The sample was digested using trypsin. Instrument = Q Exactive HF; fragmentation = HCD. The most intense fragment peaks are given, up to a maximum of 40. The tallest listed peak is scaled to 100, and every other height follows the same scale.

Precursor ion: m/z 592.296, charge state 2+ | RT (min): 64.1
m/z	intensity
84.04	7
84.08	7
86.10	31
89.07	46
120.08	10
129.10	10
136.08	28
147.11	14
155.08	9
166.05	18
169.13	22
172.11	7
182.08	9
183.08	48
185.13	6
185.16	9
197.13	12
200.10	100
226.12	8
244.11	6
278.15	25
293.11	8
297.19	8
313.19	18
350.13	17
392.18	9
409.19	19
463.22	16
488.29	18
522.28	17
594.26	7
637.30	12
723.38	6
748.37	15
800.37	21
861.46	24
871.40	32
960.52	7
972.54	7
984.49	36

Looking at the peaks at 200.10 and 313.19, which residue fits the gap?
The gap equals 113.09 and corresponds to leucine or isoleucine (L/I), which has a residue mass of 113.08.

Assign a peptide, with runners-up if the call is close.
AQLAYDLMMK (prob. 99%)

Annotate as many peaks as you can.
  84.04 imm Q-NH3
  84.08 imm K-NH3
  86.10 imm L/I
  129.10 y1-H2O
  136.08 imm Y
  147.11 y1
  172.11 a2
  183.08 b2-NH3
  185.13 int. LA
  200.10 b2
  278.15 y2
  313.19 b3
  350.13 int. AYD
  392.18 int. YDL
  409.19 y3
  463.22 int. LAYD
  522.28 y4
  637.30 y5
  800.37 y6
  871.40 y7
  984.49 y8